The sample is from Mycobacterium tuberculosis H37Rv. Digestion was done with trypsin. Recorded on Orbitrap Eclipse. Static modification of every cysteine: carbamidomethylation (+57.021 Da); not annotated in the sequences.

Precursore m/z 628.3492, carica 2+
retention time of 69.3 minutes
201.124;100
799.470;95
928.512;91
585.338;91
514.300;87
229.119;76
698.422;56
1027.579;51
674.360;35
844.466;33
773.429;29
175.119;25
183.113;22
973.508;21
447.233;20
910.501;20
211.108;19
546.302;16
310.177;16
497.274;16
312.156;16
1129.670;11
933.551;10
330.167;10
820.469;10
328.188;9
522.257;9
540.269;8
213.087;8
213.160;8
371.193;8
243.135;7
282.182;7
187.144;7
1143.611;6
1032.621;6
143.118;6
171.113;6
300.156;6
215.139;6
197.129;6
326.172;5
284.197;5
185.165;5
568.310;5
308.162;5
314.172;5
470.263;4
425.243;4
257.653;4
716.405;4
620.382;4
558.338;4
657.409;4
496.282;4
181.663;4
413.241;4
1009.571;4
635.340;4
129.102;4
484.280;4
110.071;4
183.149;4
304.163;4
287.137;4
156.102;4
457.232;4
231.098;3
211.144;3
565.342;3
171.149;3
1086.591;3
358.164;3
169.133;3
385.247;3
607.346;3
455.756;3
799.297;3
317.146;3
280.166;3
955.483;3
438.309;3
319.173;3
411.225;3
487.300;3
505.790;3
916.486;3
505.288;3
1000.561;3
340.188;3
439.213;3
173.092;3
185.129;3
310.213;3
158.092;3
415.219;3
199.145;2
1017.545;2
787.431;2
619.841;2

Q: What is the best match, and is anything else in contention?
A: EVVETLAPIER
Est. probability: 0.99

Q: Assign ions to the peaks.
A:
y1 175.12
y2 304.16
y4 514.30
y5 585.34
y6 698.42
y7 799.47
y8 928.51
y9 1027.58
b2 229.12
b3 328.19
b4 457.23
y1-NH3 158.09
y2-NH3 287.14
y4-NH3 497.27
y5-NH3 568.31
y8-H2O 910.50
y8-H2O(2+) 455.76
y9-H2O 1009.57
y9-H2O(2+) 505.29
b2-H2O 211.11
b3-H2O 310.18
b5-H2O 540.27
a2 201.12
precursor-NH3(2+) 619.84
int. VV-CO 171.15
int. PI-CO 183.15
int. LA 185.13
int. TL-CO 187.14
int. TL-H2O 197.13
int. VV 199.15
int. PI 211.14
int. ET-H2O 213.09
int. TL 215.14
int. ET 231.10
int. IE 243.14
int. LAP 282.18
int. VET-H2O 312.16
int. VET 330.17
int. PIE 340.19
int. APIE 411.23
int. ETLA 415.22
y9-H2O(2+) M+1 505.79